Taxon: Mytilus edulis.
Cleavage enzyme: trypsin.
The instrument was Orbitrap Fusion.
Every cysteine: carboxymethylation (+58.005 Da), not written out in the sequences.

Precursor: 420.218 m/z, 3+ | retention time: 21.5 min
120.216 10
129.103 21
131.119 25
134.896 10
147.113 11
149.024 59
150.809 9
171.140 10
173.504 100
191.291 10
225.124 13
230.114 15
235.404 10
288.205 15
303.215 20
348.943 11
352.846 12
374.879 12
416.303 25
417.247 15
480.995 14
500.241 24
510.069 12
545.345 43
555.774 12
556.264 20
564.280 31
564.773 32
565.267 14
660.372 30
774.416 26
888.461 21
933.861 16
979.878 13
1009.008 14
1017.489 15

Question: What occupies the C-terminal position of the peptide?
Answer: It is lysine (K).

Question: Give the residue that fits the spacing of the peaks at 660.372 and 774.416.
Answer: A residue mass of 114.043, that of asparagine (N), matches the observed gap of 114.044.

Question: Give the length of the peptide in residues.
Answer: Length: 10 residues.

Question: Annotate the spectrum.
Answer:
| m/z | ion |
|---|---|
| 147.11 | y1 |
| 303.22 | y2 |
| 416.30 | y3 |
| 545.35 | y4 |
| 660.37 | y5 |
| 774.42 | y6 |
| 888.46 | y7 |
| 1017.49 | y8 |
| 129.10 | y1-H2O |
| 564.28 | y9-H2O 2+ |
| 564.77 | y9-NH3 2+ |
| 225.12 | b2-NH3 |

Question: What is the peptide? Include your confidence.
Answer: IQENNDELRK
ID confidence: firm

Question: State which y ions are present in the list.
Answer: y1, y2, y3, y4, y5, y6, y7 and y8.

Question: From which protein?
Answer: TMOD (MEDL_14474, A0A8S3QS36), residues 301 to 310.